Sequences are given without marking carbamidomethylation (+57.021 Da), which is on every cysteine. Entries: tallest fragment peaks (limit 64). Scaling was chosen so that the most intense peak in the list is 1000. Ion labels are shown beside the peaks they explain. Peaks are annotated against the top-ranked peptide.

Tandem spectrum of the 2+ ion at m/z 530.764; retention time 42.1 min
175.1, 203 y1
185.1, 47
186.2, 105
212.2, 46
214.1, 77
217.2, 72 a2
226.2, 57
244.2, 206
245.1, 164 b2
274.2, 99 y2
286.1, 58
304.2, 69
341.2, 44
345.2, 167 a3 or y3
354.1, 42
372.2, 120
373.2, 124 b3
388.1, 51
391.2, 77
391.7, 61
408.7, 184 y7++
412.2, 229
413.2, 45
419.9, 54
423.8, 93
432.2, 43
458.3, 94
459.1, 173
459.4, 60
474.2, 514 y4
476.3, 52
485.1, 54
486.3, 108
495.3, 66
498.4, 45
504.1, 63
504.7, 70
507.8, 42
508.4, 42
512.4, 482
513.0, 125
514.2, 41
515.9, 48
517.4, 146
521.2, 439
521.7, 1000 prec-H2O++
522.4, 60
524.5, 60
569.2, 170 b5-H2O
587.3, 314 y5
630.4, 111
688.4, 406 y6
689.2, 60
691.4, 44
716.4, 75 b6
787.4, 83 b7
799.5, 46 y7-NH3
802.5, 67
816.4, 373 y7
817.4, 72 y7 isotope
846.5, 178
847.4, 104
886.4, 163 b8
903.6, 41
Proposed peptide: DEQTLEAVR (prob. 0.99)
PTMs: none | Protein match: Xaa-Pro aminopeptidase (AB1Y20_007857, A0AB34IUY1) | Residues whose order the peaks leave open: D1-E2

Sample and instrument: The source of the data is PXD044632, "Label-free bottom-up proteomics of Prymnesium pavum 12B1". Species: Prymnesium parvum. Conditions of this sample: strain: 12B1; material: lyophilized cell pellet; extract: tryptic peptides (urea/SDS lysate). Protease: trypsin. These are CID spectra acquired on Orbitrap Fusion. Fragments were measured at unit resolution, so match them within 0.5 m/z.